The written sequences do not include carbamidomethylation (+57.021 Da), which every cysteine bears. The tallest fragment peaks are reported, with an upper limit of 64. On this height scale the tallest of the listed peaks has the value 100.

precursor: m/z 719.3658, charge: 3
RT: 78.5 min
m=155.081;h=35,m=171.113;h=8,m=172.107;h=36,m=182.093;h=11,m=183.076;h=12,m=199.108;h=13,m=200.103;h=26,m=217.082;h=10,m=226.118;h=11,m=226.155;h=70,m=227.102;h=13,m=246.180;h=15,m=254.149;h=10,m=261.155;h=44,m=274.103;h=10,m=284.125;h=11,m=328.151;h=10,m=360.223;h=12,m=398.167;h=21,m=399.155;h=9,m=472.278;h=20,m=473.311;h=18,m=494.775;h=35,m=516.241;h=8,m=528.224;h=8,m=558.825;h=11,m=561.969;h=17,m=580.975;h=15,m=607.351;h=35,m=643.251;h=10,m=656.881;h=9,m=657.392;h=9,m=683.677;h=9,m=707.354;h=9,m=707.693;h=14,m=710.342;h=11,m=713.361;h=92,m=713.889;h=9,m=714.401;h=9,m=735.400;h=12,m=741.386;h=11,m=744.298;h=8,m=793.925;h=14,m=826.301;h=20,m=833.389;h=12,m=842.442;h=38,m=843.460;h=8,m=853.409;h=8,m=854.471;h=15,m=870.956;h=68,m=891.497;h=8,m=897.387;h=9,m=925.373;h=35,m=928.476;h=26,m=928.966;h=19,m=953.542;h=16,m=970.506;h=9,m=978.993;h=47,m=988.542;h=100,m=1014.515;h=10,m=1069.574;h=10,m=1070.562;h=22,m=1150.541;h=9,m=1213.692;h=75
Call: QATDGPCNVPKPGVFDLVNK (prob. 99%)
Modified residues: only the fixed ones; Calculated monoisotopic mass: 2155.0732 Da; Explained intensity: 74%; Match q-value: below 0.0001; Measured neutral mass: 2155.076 Da
Peak identities: 155.081 internal-GP | 172.107 a2 | 182.093 b2-H2O | 183.076 b2-NH3 | 200.103 b2 | 217.082 internal-TD | 226.155 internal-PK | 254.149 internal-PGV | 261.155 y2 | 274.103 internal-TDG | 284.125 b3-NH3 | 360.223 y3 | 398.167 b4-H2O | 399.155 b4-NH3 | 473.311 y4 | 494.775 y9++ | 516.241 internal-PGVFD | 558.825 y10++ | 607.351 y11++ | 656.881 y12++ | 713.361 precursor-H2O+++ | 735.400 y6 | 793.925 y14++ | 826.301 b8-H2O | 833.389 b16-H2O++ | 842.442 y15++ | 870.956 y16++ | 891.497 y8 | 925.373 b9-H2O | 928.476 y17++ | 978.993 y18++ | 988.542 y9 | 1014.515 y19++ | 1150.541 b11-H2O | 1213.692 y11

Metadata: In terms of species, the sample is from Cricetulus griseus. Sample conditions: strain: CHO-K1 (monoclonal antibody producing); material: cells; medium: SFM-II; treatment: 37 °C (no shift). Cleavage enzyme: trypsin. Setup: Orbitrap Eclipse, HCD.